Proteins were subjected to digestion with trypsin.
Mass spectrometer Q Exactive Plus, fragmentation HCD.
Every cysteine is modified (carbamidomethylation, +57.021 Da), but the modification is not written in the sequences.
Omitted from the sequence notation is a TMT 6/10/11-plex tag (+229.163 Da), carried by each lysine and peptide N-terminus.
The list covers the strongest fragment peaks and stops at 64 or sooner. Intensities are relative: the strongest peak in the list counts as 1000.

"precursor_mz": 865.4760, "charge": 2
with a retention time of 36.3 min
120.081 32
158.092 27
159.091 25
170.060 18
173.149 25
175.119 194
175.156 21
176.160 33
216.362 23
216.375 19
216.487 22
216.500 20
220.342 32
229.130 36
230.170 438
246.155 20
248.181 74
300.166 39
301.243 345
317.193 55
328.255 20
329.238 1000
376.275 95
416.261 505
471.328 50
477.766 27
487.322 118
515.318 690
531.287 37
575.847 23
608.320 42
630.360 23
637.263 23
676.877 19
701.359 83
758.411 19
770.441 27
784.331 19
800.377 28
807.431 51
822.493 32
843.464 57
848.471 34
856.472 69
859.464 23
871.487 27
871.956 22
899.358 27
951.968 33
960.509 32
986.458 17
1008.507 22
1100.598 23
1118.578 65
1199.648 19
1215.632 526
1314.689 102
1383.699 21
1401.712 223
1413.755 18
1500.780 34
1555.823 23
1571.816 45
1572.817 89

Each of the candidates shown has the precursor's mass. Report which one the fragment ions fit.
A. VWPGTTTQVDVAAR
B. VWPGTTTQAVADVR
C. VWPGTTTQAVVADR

Answer A: VWPGTTTQVDVAAR.

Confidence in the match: very strong, 99%
Interpreted peaks: {"b1": 329.238, "b2": 515.318, "y12": 1215.632, "y4": 416.261, "cleaved tag": 230.170, "a1": 301.243, "y13": 1401.712, "y1": 175.119, "a2": 487.322, "b10": 1314.689, "y13²⁺": 701.359, "parent-H2O²⁺": 856.472, "y11": 1118.578, "y3": 317.193, "y12²⁺": 608.320, "y3-NH3": 300.166, "y5": 531.287, "y2-NH3": 229.130, "y9": 960.509, "y1-NH3": 158.092, "b5": 770.441, "b6": 871.487, "immonium W": 159.091, "y6": 630.360, "y8": 859.464, "b8": 1100.598, "b13": 1555.823, "y13-H2O": 1383.699, "y2": 246.155, "y7": 758.411, "b11": 1413.755}